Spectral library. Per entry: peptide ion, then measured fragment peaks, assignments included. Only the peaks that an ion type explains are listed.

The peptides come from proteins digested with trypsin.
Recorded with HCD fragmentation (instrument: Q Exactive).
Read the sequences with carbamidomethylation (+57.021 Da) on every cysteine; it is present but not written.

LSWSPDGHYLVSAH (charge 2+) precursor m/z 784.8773
110.072	70	imm H
136.076	23	imm Y
156.077	97	y1+
159.092	100	imm W
173.129	12	a2+
201.124	18	b2+
227.114	14	y2+
314.146	28	y3+
369.193	30	b3-H2O+
387.200	18	b3+
526.301	13	y5+
548.266	50	y10++
591.782	41	y11++
683.312	15	int(PDGHYL)
684.821	12	y12++
685.326	12	y12++ iso1
689.361	12	y6+
728.343	18	y13++
883.435	15	y8+
998.477	20	y9+
1095.523	83	y10+
1182.553	30	y11+
Reliability: very high

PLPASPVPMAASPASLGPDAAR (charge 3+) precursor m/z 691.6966
141.102	15	int(PA-CO)
157.097	7	int(SP-CO)
169.098	23	int(PA)
175.119	22	y1+
183.150	27	a2+
185.092	8	int(SP)
197.129	9	int(PV)
201.105	12	int(PM-CO)
211.144	22	b2+
229.101	14	int(PM)
238.119	19	int(PAS-H2O)
256.129	33	int(PAS)
300.137	24	int(PMA)
317.192	19	y3+
452.251	29	int(PASPV)
458.205	11	int(PMAAS)
466.269	12	b5+
477.754	24	y10++
529.273	30	y5+
586.296	90	y6+
662.388	51	b7+
697.349	8	y15-H2O++
699.378	20	y7+
786.410	41	y8+
857.449	25	y9+
890.487	16	b9+
954.502	100	y10+
961.526	9	b10+
1032.559	9	b11+
1041.538	25	y11+
1101.578	14	b12-H2O+
1112.578	13	y12+
1119.600	13	b12+
1183.609	7	y13+
Reliability: very high

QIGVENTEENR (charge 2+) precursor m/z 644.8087
101.072	10	a1+
102.055	5	imm E
129.103	35	int(GV-CO)
157.097	9	int(GV)
175.119	15	y1+
214.155	51	a2+
216.097	5	int(NT)
224.140	9	b2-H2O+
225.123	6	b2-NH3+
242.150	13	b2+
272.133	5	y2-NH3+
281.160	6	b3-H2O+
289.162	12	y2+
299.172	7	b3+
381.214	9	b4-NH3+
418.205	10	y3+
547.250	10	y4+
635.806	72	p-H2O++
648.295	19	y5+
745.315	8	y6-NH3+
762.339	34	y6+
873.373	11	y7-H2O+
874.362	14	y7-NH3+
891.381	59	y7+
990.451	11	y8+
1047.472	100	y9+
Reliability: very high